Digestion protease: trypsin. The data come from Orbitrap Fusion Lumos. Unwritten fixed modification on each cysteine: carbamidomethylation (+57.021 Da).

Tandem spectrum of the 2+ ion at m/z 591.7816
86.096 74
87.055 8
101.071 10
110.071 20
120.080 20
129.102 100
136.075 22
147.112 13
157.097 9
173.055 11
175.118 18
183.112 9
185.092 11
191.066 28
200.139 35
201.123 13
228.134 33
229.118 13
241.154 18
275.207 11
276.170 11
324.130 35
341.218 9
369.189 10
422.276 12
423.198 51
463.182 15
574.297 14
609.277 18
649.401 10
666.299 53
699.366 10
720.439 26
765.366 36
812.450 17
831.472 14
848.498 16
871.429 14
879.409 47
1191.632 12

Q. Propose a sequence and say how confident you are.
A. DAHVWGVNLDG, 0.99

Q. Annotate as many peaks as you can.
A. 86.096 L/I immonium | 87.055 N immonium | 110.071 H immonium | 129.102 int GV-CO | 157.097 int GV | 173.055 y2-H2O | 191.066 y2 | 200.139 int NL-CO | 201.123 int LD-CO | 228.134 int NL | 229.118 int LD | 324.130 b3 | 423.198 b4 | 609.277 b5 | 666.299 b6 | 765.366 b7 | 879.409 b8

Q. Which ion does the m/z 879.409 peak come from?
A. The ion b8 accounts for m/z 879.409: the first 8 residues (DAHVWGVN), charge 1+.

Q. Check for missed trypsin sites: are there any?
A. Count: 0.

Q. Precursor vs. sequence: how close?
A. That is an error of +1.8 ppm, since the calculated m/z is 591.7805.